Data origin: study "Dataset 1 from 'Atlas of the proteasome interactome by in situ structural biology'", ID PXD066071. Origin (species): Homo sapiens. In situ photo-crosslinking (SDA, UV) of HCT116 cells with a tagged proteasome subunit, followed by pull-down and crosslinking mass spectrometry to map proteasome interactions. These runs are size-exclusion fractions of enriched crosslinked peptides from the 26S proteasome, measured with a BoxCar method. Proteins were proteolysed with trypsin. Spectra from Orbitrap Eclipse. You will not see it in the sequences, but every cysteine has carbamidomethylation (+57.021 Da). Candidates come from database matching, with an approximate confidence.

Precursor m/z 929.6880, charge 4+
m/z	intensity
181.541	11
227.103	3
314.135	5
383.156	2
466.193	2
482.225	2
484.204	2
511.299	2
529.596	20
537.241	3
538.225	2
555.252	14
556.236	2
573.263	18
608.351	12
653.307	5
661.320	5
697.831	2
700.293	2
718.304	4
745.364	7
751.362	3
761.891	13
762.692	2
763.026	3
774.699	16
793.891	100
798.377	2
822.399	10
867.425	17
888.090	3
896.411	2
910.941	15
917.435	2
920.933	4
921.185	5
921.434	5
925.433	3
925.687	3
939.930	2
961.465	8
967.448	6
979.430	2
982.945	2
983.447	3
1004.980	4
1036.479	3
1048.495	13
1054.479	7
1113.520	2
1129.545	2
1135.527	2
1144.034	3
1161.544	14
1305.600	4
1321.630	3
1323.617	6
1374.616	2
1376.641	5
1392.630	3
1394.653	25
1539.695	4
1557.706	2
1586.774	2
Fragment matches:
227.103	internal PE
314.135	internal PES
482.225	internal PPEAS
511.299	y5
529.596	y16^3+
555.252	b7-H2O
556.236	b7-NH3
573.263	b7
608.351	y6
661.320	y13^2+
745.364	y15^2+
761.891	y16-CH4SO^2+
774.699	y23^3+
793.891	y16^2+
798.377	y24^3+
867.425	y17^2+
888.090	y27^3+
896.411	b10
910.941	y18^2+
925.433	p-NH3^4+
925.687	p-NH3^4+ isotope
961.465	y19^2+
967.448	b11
1004.980	y20^2+
1048.495	y21^2+
1054.479	b12
1129.545	y23-CH4SO^2+
1161.544	y23^2+
1305.600	b15-H2O
1321.630	y13
1323.617	b15
1376.641	b16-H2O
1394.653	b16
1586.774	y16
Shortlist:
* AGQGTSAPPEASPTAAPESSTSFPPAPTSGM(ox)SHPPPAAR [90%]
PTMs: oxidation on M31
Elemental formula: C158H243N45O57S
Monoisotopic mass: 3714.7220 Da
Matched intensity: 78%
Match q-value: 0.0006
Protein match: UV excision repair protein RAD23 homolog A (RAD23A, P54725)
Organism: Homo sapiens
Observed mass: 3714.723 Da
Stretches of unproven order: A1-A7, P8-E10, P13-A15, P17-E18, P25-A26, P27-H33, P35-R39